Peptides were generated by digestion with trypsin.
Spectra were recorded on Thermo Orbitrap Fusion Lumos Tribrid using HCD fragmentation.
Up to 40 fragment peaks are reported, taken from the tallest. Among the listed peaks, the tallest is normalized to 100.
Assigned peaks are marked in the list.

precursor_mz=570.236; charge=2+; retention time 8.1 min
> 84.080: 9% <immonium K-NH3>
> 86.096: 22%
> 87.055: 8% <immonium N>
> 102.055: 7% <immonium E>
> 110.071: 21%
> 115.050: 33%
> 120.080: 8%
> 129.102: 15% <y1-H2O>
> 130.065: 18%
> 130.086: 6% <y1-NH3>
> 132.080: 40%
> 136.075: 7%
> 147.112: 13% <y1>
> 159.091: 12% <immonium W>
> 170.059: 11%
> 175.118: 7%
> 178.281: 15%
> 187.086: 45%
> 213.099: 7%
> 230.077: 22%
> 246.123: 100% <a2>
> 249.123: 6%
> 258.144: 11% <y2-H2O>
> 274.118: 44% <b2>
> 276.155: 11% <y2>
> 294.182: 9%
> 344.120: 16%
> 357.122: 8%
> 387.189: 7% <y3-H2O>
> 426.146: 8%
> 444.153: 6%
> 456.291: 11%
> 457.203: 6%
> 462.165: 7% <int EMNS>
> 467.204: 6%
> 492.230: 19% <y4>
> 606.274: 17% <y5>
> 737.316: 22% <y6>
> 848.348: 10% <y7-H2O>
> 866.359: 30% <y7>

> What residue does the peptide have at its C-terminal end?
K, lysine.

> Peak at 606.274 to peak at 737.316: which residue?
They sit 131.042 apart, and that matches methionine (M) (residue mass 131.040).

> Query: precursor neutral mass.
Using (m/z − 1.00728) × 2, the mass is 1138.457 Da.

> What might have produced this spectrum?
SWEMNSEEK (confident, 99%)